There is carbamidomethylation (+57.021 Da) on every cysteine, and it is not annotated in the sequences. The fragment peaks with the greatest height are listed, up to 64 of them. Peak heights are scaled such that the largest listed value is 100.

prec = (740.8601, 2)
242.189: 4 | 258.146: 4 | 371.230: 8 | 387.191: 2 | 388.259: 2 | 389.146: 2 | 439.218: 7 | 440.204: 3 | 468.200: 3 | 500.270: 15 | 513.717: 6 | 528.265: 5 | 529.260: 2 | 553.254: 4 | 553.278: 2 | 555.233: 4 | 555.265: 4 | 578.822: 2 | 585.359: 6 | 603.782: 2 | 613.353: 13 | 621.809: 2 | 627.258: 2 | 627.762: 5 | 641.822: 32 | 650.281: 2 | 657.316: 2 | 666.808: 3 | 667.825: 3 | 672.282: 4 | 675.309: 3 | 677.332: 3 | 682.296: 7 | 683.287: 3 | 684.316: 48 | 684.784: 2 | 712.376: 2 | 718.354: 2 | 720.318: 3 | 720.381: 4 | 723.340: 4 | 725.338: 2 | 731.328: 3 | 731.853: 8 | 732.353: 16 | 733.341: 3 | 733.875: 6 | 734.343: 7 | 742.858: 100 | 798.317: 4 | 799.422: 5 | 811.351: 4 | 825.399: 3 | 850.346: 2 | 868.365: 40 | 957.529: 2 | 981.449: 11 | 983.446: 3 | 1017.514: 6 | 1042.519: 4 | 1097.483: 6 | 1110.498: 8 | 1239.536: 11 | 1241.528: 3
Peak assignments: 439.218 [y3 +YEK], 553.254 [y4 +N], 682.296 [y5 +E], 811.351 [y6 +E], 868.365 [y7 +G], 981.449 [y8 +I], 1110.498 [y9 +E], 1239.536 [y10 +E], 684.316 [y11++ +K], 242.189 [b2 +IK], 371.230 [b3 +E], 500.270 [b4 +E], 613.353 [b5 +I], 799.422 [b7 +GE], 1042.519 [b9 +EN], 258.146 [y2-H2O], 850.346 [y7-H2O], 675.309 [y11-H2O++], 585.359 [a5], 731.853 [precursor-H2O++], 732.353 [precursor-NH3++]
Top candidate: IKEEIGEENYEK
Match confidence: 0.99
Modifications: none
Monoisotopic mass: 1479.7093 Da
Error: -2.5 ppm
Explained intensity: 46%
Backbone bonds with an ion: 9 of 11
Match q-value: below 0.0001
Precursor neutral mass: 1479.706 Da
Order not shown by the fragments: Y10-K12

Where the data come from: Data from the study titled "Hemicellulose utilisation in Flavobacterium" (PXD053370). Source organism: Flavobacterium sp. F52. Conditions of this sample: strain: DSM2064 (UW101); material: whole cells; medium: minimal A medium with xyloglucan. Digestion of the proteins employed trypsin. The instrument was Orbitrap Fusion.